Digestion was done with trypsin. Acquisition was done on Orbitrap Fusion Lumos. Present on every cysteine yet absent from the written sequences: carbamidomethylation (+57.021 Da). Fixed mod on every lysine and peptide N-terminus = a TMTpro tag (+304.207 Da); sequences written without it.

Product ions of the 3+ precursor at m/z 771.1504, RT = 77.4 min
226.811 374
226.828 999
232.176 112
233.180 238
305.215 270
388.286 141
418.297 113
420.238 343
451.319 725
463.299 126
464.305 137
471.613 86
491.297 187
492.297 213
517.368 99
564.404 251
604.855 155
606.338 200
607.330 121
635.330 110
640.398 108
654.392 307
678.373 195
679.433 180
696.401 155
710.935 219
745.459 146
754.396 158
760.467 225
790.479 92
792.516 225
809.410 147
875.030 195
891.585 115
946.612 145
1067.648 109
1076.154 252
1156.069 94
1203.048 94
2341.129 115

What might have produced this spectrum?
{"N(deam)GKPTTVIVIDIK": 0.99}

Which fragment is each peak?
305.215 = whole tag | 420.238 = b1 | 451.319 = y1 | 564.404 = y2 | 604.855 = b6²⁺ | 654.392 = b7²⁺ | 679.433 = y3 | 710.935 = b8²⁺ | 760.467 = b9²⁺ | 792.516 = y4 | 891.585 = y5 | 946.612 = y12²⁺

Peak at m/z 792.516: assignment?
The ion y4 gives the peak at m/z 792.516; it corresponds to the last 4 residues (IDIK), charge 1+.